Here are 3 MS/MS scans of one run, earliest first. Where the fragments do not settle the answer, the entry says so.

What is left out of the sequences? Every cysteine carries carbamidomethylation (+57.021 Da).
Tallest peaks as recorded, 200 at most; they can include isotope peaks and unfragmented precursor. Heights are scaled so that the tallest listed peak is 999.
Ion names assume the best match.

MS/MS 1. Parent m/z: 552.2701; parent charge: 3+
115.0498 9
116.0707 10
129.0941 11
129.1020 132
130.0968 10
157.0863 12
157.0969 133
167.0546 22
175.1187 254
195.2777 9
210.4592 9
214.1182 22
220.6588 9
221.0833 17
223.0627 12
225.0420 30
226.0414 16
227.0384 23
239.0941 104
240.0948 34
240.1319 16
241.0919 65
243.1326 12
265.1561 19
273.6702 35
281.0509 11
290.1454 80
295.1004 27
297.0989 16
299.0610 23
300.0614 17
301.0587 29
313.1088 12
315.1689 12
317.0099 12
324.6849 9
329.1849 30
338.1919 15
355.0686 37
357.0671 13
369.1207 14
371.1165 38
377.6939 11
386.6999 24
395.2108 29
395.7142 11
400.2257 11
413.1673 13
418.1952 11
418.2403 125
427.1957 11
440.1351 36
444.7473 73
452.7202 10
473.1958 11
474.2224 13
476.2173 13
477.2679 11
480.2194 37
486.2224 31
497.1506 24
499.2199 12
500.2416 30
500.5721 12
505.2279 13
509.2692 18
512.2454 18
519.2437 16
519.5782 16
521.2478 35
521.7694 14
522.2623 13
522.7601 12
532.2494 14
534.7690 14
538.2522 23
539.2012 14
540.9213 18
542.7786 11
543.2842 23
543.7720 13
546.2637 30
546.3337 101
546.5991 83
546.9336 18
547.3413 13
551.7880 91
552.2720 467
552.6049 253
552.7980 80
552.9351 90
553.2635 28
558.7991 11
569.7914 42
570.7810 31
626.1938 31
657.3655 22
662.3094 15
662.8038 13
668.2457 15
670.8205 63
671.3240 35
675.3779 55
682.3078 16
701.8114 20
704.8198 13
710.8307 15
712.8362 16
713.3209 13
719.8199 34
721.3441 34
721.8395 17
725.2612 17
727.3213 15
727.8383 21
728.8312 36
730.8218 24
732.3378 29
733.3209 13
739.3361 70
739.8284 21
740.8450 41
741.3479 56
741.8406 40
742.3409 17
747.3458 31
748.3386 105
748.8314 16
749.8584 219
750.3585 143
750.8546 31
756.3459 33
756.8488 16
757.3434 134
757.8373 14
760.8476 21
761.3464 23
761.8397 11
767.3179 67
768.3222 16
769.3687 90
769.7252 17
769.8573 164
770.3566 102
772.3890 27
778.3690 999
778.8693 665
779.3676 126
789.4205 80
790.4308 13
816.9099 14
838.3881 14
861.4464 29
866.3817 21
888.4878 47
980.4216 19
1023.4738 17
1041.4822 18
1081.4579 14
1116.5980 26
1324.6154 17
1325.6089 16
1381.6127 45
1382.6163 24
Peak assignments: [(115.0498, "GG internal"), (129.1020, "a2"), (157.0969, "b2"), (175.1187, "y1"), (214.1182, "b3"), (265.1561, "y4-NH3++"), (273.6702, "y4++"), (290.1454, "y2"), (315.1689, "b4"), (329.1849, "y5-H2O++"), (338.1919, "y5++"), (386.6999, "y6-NH3++"), (395.2108, "y6++"), (395.7142, "y6++ isotope"), (400.2257, "y3-H2O"), (418.2403, "y3"), (444.7473, "y7++"), (500.2416, "y13+++"), (500.5721, "y13+++ isotope"), (509.2692, "y8++"), (519.2437, "y14+++"), (519.5782, "y14+++ isotope"), (539.2012, "b6"), (546.2637, "p-H2O+++"), (546.3337, "y4"), (546.5991, "p-NH3+++"), (546.9336, "p-NH3+++ isotope"), (547.3413, "y4 isotope"), (552.2720, "p+++"), (552.6049, "p+++ isotope"), (552.9351, "p+++ 2nd isotope"), (558.7991, "y9++"), (657.3655, "y5-H2O"), (662.3094, "y11-NH3++"), (670.8205, "y11++"), (671.3240, "y11++ isotope"), (675.3779, "y5"), (712.8362, "y12-NH3++"), (721.3441, "y12++"), (721.8395, "y12++ isotope"), (732.3378, "b14-NH3++"), (740.8450, "b14++"), (741.3479, "y13-NH3++"), (749.8584, "y13++"), (750.3585, "y13++ isotope"), (750.8546, "y13++ 2nd isotope"), (767.3179, "b8"), (768.3222, "b8 isotope"), (769.3687, "y14-H2O++"), (769.8573, "y14-NH3++"), (770.3566, "y14-NH3++ isotope"), (772.3890, "y6-NH3"), (778.3690, "y14++"), (778.8693, "y14++ isotope"), (779.3676, "y14++ 2nd isotope"), (789.4205, "y6"), (790.4308, "y6 isotope"), (838.3881, "a9"), (866.3817, "b9"), (888.4878, "y7"), (980.4216, "b10"), (1116.5980, "y9")]
Ranking:
1) VGGTSDVEVNEKKDR with a sodium ion in place of a proton (+21.982 Da) (unlocalised) (0.90)

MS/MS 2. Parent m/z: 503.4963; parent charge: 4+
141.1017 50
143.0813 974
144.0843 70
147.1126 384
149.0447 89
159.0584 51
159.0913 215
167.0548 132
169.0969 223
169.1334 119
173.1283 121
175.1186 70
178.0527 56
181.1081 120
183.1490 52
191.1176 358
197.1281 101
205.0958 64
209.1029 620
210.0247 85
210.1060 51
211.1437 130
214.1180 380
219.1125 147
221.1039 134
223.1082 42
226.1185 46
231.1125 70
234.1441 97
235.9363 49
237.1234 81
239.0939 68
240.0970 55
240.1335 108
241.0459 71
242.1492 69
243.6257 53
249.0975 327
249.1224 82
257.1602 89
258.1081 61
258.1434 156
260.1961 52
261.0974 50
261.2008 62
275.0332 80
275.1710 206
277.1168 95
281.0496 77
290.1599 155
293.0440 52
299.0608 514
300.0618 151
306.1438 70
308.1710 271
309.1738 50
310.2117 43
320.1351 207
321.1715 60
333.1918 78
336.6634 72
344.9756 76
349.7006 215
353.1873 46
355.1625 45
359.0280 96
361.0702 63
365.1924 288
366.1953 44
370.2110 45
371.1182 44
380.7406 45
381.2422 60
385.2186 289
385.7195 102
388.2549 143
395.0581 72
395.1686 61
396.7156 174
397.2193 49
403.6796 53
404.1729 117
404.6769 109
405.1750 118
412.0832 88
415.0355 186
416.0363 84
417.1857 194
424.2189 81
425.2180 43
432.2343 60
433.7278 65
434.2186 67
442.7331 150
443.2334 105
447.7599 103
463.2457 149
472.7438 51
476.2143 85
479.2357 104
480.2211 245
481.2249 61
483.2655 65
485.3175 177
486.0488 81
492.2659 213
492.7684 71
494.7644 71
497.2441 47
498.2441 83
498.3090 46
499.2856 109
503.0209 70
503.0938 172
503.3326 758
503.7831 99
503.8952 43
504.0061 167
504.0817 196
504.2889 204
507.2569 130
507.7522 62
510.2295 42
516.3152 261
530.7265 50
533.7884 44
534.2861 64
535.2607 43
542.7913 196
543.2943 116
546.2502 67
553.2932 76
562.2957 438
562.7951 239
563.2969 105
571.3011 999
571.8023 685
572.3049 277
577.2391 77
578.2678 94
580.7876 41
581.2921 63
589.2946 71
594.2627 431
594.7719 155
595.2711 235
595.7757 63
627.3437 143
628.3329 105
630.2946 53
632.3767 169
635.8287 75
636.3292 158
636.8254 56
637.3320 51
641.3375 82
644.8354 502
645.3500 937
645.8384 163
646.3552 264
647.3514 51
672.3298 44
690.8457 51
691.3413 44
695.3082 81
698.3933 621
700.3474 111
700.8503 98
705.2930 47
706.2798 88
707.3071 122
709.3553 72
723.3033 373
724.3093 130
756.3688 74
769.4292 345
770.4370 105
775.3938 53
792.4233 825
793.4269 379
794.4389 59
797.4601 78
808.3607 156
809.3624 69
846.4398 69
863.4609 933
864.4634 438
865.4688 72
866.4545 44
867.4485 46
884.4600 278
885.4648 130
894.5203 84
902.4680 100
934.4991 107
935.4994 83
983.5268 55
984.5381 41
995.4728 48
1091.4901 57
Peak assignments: [(147.1126, "y1"), (181.1081, "a2"), (209.1029, "b2"), (210.1060, "b2 isotope"), (234.1441, "y2"), (240.1335, "GTV-H2O internal"), (258.1434, "GTV internal"), (290.1599, "b3-H2O"), (306.1438, "FGT internal"), (308.1710, "b3"), (309.1738, "b3 isotope"), (365.1924, "b4"), (366.1953, "b4 isotope"), (385.2186, "y6++"), (385.7195, "y6++ isotope"), (433.7278, "y7-H2O++"), (434.2186, "y7-NH3++"), (442.7331, "y7++"), (443.2334, "y7++ isotope"), (479.2357, "b5"), (483.2655, "y8-H2O++"), (485.3175, "y4-H2O"), (492.2659, "y8++"), (492.7684, "y8++ isotope"), (533.7884, "y9-H2O++"), (542.7913, "y9++"), (543.2943, "y9++ isotope"), (562.2957, "y10-H2O++"), (562.7951, "y10-H2O++ isotope"), (563.2969, "y10-H2O++ 2nd isotope"), (571.3011, "y10++"), (571.8023, "y10++ isotope"), (572.3049, "y10++ 2nd isotope"), (577.2391, "b6-NH3"), (594.2627, "b6"), (595.2711, "b6 isotope"), (632.3767, "y5"), (635.8287, "y11-H2O++"), (644.8354, "y11++"), (695.3082, "a7"), (700.3474, "y12-H2O++"), (700.8503, "y12-H2O++ isotope"), (705.2930, "b7-H2O"), (706.2798, "b7-NH3"), (709.3553, "y12++"), (723.3033, "b7"), (724.3093, "b7 isotope"), (769.4292, "y6"), (770.4370, "y6 isotope"), (866.4545, "y7-H2O"), (884.4600, "y7"), (885.4648, "y7 isotope"), (983.5268, "y8"), (984.5381, "y8 isotope")]
Ranking:
1) HAVGNN[+0.9840]EFGTVDHERLSK (0.50)
2) HAVGN[+0.9840]NEFGTVDHERLSK (0.45)
The doubt is over which residue is modified.

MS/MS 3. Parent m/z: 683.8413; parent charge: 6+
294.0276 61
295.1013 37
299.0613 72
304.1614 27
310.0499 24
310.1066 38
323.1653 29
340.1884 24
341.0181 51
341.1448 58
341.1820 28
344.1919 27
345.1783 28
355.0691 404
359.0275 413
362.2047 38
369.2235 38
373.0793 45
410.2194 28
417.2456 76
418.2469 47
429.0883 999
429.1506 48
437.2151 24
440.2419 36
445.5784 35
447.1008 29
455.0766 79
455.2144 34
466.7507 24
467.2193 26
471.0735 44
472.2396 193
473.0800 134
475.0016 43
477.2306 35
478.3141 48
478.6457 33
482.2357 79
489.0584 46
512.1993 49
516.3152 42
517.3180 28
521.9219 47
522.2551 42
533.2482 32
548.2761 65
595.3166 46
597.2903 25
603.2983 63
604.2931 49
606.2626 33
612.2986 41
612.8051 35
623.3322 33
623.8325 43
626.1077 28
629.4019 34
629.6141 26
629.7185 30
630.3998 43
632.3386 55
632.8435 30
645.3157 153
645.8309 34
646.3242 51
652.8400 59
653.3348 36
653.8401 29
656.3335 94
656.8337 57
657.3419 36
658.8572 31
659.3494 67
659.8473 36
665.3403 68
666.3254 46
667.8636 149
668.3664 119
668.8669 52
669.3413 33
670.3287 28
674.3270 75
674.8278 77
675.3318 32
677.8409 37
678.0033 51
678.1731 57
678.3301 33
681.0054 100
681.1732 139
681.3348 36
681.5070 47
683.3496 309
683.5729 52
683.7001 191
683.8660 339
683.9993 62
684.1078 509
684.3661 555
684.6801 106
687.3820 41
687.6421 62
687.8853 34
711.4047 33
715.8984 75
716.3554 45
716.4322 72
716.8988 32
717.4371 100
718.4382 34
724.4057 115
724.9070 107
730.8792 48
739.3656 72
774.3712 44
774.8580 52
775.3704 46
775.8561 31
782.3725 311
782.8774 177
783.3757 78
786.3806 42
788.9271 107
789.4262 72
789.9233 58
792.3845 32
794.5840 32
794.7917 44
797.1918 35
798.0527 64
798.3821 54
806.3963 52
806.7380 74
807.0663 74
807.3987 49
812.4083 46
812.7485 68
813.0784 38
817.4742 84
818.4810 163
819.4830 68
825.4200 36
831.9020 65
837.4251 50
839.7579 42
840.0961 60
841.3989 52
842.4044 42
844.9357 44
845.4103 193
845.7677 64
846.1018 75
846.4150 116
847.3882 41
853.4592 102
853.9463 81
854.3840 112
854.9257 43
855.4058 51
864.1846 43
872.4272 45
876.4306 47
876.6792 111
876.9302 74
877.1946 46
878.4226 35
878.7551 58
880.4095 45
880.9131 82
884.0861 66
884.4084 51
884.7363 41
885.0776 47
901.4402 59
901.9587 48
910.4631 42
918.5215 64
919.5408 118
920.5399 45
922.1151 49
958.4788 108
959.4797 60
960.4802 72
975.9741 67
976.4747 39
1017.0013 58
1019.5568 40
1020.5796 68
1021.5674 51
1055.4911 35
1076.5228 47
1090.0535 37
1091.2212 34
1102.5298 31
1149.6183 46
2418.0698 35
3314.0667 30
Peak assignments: [(323.1653, "y6++"), (341.1448, "PQD internal"), (344.1919, "y3-H2O"), (345.1783, "b3"), (362.2047, "y3"), (445.5784, "b12+++"), (477.2306, "y4"), (482.2357, "b4"), (521.9219, "y14+++"), (522.2551, "y14+++ isotope"), (548.2761, "y5"), (595.3166, "b5"), (603.2983, "y11-H2O++"), (606.2626, "PQDQH internal"), (612.2986, "y11++"), (612.8051, "y11++ isotope"), (623.3322, "b11-H2O++"), (623.8325, "b11-NH3++"), (632.3386, "b11++"), (632.8435, "b11++ isotope"), (645.3157, "y6"), (646.3242, "y6 isotope"), (658.8572, "b12-H2O++"), (659.3494, "b12-NH3++"), (659.8473, "b12-NH3++ isotope"), (667.8636, "b12++"), (668.3664, "b12++ isotope"), (668.8669, "b12++ 2nd isotope"), (715.8984, "b13-NH3++"), (716.3554, "y7"), (724.4057, "b13++"), (724.9070, "b13++ isotope"), (782.3725, "y14++"), (782.8774, "y14++ isotope"), (783.3757, "y14++ 2nd isotope"), (788.9271, "b14++"), (789.4262, "b14++ isotope"), (789.9233, "b14++ 2nd isotope"), (798.0527, "y21+++"), (798.3821, "y21+++ isotope"), (812.4083, "b21+++"), (812.7485, "b21+++ isotope"), (813.0784, "b21+++ 2nd isotope"), (831.9020, "y15++"), (844.9357, "b15-NH3++"), (845.4103, "y8"), (846.4150, "y8 isotope"), (853.4592, "b15++"), (884.0861, "y23+++"), (901.9587, "b16-NH3++"), (910.4631, "b16++"), (958.4788, "y9"), (959.4797, "y9 isotope"), (960.4802, "y17++"), (1017.0013, "b18-NH3++")]
Ranking:
1) KSEHLSVRPQTALEENETQKEVPQDQHLEAPADQSK with an M+1 precursor (0.65)
2) KSEHLSVRPQTALEEN[+0.9840]ETQKEVPQDQHLEAPADQSK (0.15)
3) KSEHLSVRPQTALEENETQ[+0.9840]KEVPQDQHLEAPADQSK (0.10)

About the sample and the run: Species in the dataset: Homo sapiens and Mus musculus. Digestion was done with trypsin. MS used: Q Exactive.